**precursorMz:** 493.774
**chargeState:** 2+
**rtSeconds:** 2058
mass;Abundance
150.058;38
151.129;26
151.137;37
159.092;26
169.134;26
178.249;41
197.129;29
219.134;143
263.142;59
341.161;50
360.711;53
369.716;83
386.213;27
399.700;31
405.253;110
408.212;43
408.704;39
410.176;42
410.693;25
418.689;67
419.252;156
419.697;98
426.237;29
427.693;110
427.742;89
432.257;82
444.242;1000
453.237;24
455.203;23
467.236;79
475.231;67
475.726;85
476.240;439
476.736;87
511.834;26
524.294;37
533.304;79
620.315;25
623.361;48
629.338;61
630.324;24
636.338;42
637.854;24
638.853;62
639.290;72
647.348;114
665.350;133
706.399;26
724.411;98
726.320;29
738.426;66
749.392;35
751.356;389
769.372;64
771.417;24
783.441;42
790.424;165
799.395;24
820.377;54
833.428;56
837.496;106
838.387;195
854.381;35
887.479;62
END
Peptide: VPGNRVTIM
ID confidence: secure
Close rivals: n/a
Modified residues: none | Calculated monoisotopic mass: 985.5379 Da | Bond coverage: 6 of 8 | Source protein: DNA replication licensing factor MCM5 (MCM5, P33992) | Residues: 258-266 | Measured neutral mass: 985.533 Da | Order not fixed by the main ion series: G3-R5
Fragment matches: [(150.058, "y1+"), (169.134, "a2+"), (197.129, "b2+"), (263.142, "y2+"), (419.252, "b8++"), (444.242, "y8++"), (524.294, "b5+"), (623.361, "b6+"), (706.399, "b7-H2O+"), (724.411, "b7+"), (790.424, "y7+"), (837.496, "b8+"), (887.479, "y8+")]

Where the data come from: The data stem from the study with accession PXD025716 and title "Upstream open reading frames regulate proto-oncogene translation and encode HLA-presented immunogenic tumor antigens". The sample is from Homo sapiens. No protease was used to prepare these peptides. Ion dissociation was performed by CID.